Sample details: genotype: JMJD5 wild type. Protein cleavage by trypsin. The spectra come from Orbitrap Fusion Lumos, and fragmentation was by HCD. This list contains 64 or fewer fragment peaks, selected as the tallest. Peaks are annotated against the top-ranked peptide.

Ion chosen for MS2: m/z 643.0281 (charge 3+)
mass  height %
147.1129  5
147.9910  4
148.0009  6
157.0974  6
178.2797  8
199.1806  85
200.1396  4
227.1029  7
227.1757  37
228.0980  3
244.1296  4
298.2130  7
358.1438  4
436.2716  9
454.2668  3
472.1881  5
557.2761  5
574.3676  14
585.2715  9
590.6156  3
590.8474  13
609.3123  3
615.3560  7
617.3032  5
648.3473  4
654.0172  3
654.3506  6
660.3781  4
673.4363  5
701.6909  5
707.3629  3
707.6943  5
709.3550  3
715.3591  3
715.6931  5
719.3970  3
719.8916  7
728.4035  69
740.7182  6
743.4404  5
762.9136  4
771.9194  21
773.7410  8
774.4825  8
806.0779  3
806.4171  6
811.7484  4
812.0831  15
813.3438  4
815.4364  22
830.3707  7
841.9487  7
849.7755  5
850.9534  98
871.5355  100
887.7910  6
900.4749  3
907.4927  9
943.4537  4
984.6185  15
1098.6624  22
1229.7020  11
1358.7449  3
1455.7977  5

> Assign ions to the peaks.
147.1129 (y1) | 199.1806 (a2) | 200.1396 (y3-NH3²⁺) | 227.1029 (internal PE) | 227.1757 (b2) | 298.2130 (b3) | 358.1438 (internal PEM) | 436.2716 (y8²⁺) | 454.2668 (b5-H2O) | 472.1881 (internal PEMN) | 574.3676 (y5) | 585.2715 (internal PEMNL) | 615.3560 (y11²⁺) | 673.4363 (y6) | 719.3970 (y13-H2O²⁺) | 719.8916 (y13-NH3²⁺) | 728.4035 (y13²⁺) | 762.9136 (y14-H2O²⁺) | 771.9194 (y14²⁺) | 774.4825 (y7) | 815.4364 (y15²⁺) | 841.9487 (y16-H2O²⁺) | 850.9534 (y16²⁺) | 871.5355 (y8) | 907.4927 (y17²⁺) | 943.4537 (b9) | 984.6185 (y9) | 1098.6624 (y10) | 1229.7020 (y11) | 1358.7449 (y12) | 1455.7977 (y13)

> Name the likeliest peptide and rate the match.
IIASSPEMNLPTVSALRK
How sure: high
Alternative assignments: none

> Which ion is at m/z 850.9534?
m/z 850.9534 corresponds to y16²⁺, i.e. the last 16 residues (ASSPEMNLPTVSALRK), charge 2+.

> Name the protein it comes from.
Pyrroline-5-carboxylate reductase 2 (PYCR2, Q96C36, Homo sapiens), residues 30 to 47.

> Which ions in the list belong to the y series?
y1, y5, y6, y7, y8, y9, y10, y11, y12, y13, y14, y15, y16 and y17.

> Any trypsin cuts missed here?
Yes: after R17 (1 in all).